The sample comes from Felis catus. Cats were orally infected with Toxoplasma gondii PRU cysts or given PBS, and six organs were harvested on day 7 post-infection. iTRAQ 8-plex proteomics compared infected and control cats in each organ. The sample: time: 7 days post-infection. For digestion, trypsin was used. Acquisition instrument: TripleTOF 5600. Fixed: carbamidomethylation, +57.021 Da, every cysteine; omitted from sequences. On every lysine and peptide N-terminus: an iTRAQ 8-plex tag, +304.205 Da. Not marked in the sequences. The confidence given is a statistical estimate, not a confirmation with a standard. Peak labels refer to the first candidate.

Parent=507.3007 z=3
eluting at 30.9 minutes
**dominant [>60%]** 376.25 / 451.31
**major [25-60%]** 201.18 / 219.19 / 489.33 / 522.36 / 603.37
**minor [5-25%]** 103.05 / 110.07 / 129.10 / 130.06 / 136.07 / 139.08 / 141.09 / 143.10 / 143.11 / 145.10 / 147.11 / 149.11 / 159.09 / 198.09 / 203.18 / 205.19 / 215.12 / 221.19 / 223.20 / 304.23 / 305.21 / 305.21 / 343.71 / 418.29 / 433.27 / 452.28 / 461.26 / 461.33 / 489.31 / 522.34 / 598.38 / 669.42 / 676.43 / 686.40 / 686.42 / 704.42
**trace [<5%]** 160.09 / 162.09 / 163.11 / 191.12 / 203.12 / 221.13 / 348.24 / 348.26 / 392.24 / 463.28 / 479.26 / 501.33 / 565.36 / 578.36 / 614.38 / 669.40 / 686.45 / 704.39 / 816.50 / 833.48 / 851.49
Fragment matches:
451.31  y1
522.36  y2
669.42  y3
816.50  y4
376.25  b1
489.33  b2
603.37  b3
704.42  b4
851.49  b5
686.42  b4-H2O
833.48  b5-H2O
348.26  a1
461.33  a2
Sequence: AINTFFAK 90%
Mods: only the fixed ones
Formula: C58[13C]14H114N16[15N]2O17
Calculated monoisotopic mass: 1518.9020 Da
Precursor error: -14.3 ppm
Intensity explained: 45%
Order not fixed by the main ion series: none